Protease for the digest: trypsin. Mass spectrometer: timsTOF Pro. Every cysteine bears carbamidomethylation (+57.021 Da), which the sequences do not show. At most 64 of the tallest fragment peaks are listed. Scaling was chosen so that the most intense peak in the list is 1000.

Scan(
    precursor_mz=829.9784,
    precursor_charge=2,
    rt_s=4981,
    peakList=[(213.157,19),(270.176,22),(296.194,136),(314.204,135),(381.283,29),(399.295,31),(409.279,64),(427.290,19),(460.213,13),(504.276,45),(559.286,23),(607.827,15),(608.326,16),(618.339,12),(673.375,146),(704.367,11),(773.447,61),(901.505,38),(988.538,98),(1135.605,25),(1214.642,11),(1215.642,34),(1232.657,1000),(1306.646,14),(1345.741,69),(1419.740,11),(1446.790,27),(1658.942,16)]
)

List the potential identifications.
LVTIPFSQVGISIER
Certainty: 99%

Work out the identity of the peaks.
1232.657 -> y11 | 673.375 -> y12(2+) | 296.194 -> b3-H2O | 314.204 -> b3 | 988.538 -> y9 | 1345.741 -> y12 | 409.279 -> b4-H2O | 773.447 -> y7 | 504.276 -> y4 | 901.505 -> y8 | 1215.642 -> y11-NH3 | 399.295 -> a4 | 1446.790 -> y13 | 1135.605 -> y10 | 559.286 -> internal PFSQV | 427.290 -> b4 | 213.157 -> b2 | 1658.942 -> precursor | 608.326 -> y11-H2O(2+) M+1 | 607.827 -> y11-H2O(2+) | 460.213 -> internal PFSQ | 1214.642 -> y11-H2O

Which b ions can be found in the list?
b2, b3 and b4.

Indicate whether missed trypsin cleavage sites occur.
No missed cleavages.